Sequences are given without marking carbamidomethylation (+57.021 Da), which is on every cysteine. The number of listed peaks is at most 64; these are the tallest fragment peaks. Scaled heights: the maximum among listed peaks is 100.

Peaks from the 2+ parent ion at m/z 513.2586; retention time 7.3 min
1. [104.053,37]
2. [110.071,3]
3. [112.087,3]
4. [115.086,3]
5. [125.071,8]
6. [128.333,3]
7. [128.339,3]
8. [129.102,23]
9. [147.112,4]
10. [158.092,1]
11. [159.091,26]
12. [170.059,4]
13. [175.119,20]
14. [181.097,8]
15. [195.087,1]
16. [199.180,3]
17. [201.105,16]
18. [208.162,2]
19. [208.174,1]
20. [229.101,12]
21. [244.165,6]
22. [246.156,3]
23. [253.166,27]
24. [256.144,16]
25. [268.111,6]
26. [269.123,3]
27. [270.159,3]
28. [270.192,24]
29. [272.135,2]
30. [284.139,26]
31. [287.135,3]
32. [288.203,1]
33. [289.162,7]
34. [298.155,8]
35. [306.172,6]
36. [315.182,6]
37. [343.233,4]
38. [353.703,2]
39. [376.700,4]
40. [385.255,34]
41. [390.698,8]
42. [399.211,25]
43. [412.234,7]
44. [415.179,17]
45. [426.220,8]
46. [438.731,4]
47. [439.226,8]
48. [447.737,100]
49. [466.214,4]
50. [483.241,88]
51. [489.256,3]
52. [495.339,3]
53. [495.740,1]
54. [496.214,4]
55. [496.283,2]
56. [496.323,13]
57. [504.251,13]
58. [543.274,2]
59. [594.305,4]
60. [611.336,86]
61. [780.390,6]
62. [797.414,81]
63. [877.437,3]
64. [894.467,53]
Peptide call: MPWKGHNR 0.99
Modifications: none
Theoretical neutral mass: 1024.5025 Da
Error: +0.1 ppm
Backbone bonds with an ion: 7 of 7
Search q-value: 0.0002
Protein match: Obscurin (OBSCN, Q5VST9)
Location: 5913-5920
Measured neutral mass: 1024.503 Da
Order not shown by the fragments: none
Identified fragments: {"imm. M": 104.053, "imm. H": 110.071, "imm. R-NH3": 112.087, "y1-NH3": 158.092, "imm. W": 159.091, "y1": 175.119, "internal GH": 195.087, "a2": 201.105, "b2": 229.101, "internal PW-CO": 256.144, "y2-NH3": 272.135, "internal PW": 284.139, "y2": 289.162, "y5^2+": 306.172, "internal WK": 315.182, "y6-NH3^2+": 390.698, "y6^2+": 399.211, "internal PWK": 412.234, "b3": 415.179, "y3": 426.220, "y7-NH3^2+": 439.226, "y7^2+": 447.737, "y4-NH3": 466.214, "y4": 483.241, "p-H2O^2+": 504.251, "b4": 543.274, "y5-NH3": 594.305, "y5": 611.336, "y6-NH3": 780.390, "y6": 797.414, "y7-NH3": 877.437, "y7": 894.467}

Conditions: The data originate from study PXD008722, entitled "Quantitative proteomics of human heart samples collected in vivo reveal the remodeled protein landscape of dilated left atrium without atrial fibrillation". This sample is of Homo sapiens origin. Conditions of this sample: material: right atrium biopsy; clinical group: mitral valve regurgitation; fraction: 9. Cleaved with trypsin. The instrument in this experiment was Q Exactive; ions were fragmented by HCD.